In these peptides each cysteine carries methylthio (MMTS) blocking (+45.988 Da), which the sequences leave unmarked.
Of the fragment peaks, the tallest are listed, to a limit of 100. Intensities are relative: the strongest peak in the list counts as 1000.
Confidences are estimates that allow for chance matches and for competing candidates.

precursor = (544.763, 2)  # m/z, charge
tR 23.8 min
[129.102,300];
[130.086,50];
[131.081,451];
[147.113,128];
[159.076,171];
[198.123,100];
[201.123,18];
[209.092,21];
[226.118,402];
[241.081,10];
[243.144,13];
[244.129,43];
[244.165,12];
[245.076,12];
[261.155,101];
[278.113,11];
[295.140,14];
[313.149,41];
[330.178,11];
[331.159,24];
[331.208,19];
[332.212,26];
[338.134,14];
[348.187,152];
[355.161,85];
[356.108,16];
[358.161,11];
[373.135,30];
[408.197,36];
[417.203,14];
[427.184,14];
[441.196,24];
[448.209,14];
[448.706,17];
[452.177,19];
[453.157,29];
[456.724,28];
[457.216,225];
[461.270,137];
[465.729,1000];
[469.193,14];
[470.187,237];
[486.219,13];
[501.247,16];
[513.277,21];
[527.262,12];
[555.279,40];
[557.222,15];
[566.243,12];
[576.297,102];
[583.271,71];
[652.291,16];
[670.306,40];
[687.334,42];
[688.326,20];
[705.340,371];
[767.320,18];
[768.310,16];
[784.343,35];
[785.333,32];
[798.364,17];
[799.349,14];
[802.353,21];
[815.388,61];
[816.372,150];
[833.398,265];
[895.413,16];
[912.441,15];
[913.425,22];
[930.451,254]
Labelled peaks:
129.10,y1-H2O
130.09,y1-NH3
131.08,a2
147.11,y1
159.08,b2
198.12,int. PQ-CO
201.12,int. IS
226.12,int. PQ
243.14,y2-H2O
244.13,y2-NH3
245.08,int. ED
261.16,y2
330.18,y3-H2O
331.16,y3-NH3
348.19,y3
355.16,int. PQE
358.16,int. EDI
373.14,int. QED
408.20,y7-H2O 2+
417.20,y7 2+
456.72,y8-H2O 2+
457.22,y8-NH3 2+
461.27,y4
465.73,y8 2+
470.19,int. PQED
486.22,int. QEDI
501.25,y9 2+
576.30,y5
583.27,int. PQEDI
670.31,int. PQEDIS
687.33,y6-H2O
705.34,y6
815.39,y7-H2O
816.37,y7-NH3
833.40,y7
912.44,y8-H2O
913.43,y8-NH3
930.45,y8
ID: SAPQEDISNK
P(correct): 0.99
Elemental formula: C44H73N13O19
Bonds covered: 9 of 9
Species: Marchantia polymorpha
Termini: one end was not made by the enzyme
Order not fixed by the main ion series: none

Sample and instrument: Sample source (organism): Marchantia polymorpha. Protease used: trypsin. The measurements used Orbitrap Exploris 480 as the mass spectrometer and HCD for fragmentation.